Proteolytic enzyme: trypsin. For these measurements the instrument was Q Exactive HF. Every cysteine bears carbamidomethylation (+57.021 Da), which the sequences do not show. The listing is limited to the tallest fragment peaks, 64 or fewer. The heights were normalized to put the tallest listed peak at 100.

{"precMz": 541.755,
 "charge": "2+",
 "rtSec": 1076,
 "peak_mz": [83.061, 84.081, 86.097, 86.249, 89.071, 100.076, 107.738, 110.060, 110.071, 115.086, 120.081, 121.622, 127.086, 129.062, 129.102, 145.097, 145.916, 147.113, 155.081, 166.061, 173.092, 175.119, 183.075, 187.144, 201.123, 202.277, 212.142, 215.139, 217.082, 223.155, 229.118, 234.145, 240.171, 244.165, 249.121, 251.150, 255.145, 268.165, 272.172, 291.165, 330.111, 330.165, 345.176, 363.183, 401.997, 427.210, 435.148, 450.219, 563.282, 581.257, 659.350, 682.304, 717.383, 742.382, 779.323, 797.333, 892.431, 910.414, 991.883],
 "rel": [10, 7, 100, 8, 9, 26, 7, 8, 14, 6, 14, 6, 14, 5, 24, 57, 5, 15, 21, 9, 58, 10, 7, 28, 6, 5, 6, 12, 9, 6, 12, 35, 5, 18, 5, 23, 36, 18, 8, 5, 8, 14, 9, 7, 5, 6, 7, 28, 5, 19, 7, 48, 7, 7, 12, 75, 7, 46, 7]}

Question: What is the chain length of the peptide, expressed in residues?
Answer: The peptide is 10 residues long.

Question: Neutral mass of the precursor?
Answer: The value is 1081.495 Da, the product of (m/z − 1.00728) and 2.

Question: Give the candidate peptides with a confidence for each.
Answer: ATLDTMSESK (0.99)

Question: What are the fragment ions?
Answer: 86.097 [imm. L/I], 797.333 [y7], 173.092 [b2], 145.097 [a2], 682.304 [y6], 910.414 [y8], 234.145 [y2], 187.144 [internal-TL-CO], 450.219 [y4], 129.102 [y1-H2O], 155.081 [b2-H2O], 581.257 [y5], 268.165 [b3-H2O], 147.113 [y1], 330.165 [internal-TLD], 229.118 [internal-LD], 779.323 [y7-H2O], 215.139 [internal-TL], 345.176 [y3-H2O], 217.082 [internal-DT], 363.183 [y3], 84.081 [imm. K-NH3], 201.123 [internal-LD-CO]